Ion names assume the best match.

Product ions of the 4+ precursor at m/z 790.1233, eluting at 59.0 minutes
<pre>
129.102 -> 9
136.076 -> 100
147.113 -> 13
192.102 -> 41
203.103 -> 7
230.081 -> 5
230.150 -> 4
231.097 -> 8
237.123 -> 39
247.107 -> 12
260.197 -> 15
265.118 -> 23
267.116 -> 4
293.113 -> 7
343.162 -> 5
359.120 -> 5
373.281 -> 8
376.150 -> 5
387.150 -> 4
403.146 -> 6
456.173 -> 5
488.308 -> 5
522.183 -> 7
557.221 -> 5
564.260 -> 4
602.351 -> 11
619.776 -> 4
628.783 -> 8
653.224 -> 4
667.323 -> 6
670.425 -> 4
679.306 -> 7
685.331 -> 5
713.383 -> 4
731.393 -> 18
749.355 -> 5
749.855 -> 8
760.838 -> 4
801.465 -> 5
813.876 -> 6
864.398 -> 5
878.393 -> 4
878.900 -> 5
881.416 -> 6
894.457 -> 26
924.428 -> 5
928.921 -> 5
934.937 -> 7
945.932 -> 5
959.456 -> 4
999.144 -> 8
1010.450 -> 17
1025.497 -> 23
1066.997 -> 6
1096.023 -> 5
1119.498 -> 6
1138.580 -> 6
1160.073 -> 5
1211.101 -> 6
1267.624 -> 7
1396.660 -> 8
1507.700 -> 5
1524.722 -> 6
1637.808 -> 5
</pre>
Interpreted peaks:
* 147.11 = y1 +K
* 260.20 = y2 +L
* 373.28 = y3 +L
* 488.31 = y4 +D
* 602.35 = y5 +N
* 731.39 = y6 +E
* 894.46 = y7 +Y
* 1025.50 = y8 +M
* 1138.58 = y9 +L
* 1267.62 = y10 +E
* 1396.66 = y11 +E
* 1524.72 = y12 +Q
* 1637.81 = y13 +I
* 1096.02 = y18^2
* 1160.07 = y19^2 +K
* 749.36 = y26^4
* 265.12 = b2 +YT
* 760.84 = b14^2
* 881.42 = b16^2 +IQ
* 945.93 = b17^2 +E
* 1010.45 = b18^2 +E
* 1067.00 = b19^2 +L
* 129.10 = y1-18
* 713.38 = y6-18
* 1507.70 = y12-17
* 247.11 = b2-18
* 376.15 = b3-18
* 237.12 = a2
* 203.10 = internal-TE-28
* 230.15 = internal-TK
* 231.10 = internal-TE
* 293.11 = internal-YE
* 343.16 = internal-NDL
* 359.12 = internal-END
* 387.15 = internal-QEE
* 403.15 = internal-TEGD
* 522.18 = internal-YEND
* 136.08 = imm(Y)
Proposed sequence: YTEGDTATKGDLMHIQEELMYENDLLK
Est. probability: 0.99
Other possibilities: none
Formula: C136H213N33O49S2
Precursor mass error: +0.3 ppm
Intensity explained: 72%
Bond coverage: 17 of 26
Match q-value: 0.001
Order not shown by the fragments: E3-T8, G10-H14

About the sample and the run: The proteins had been digested by trypsin. Instrument used: Q Exactive.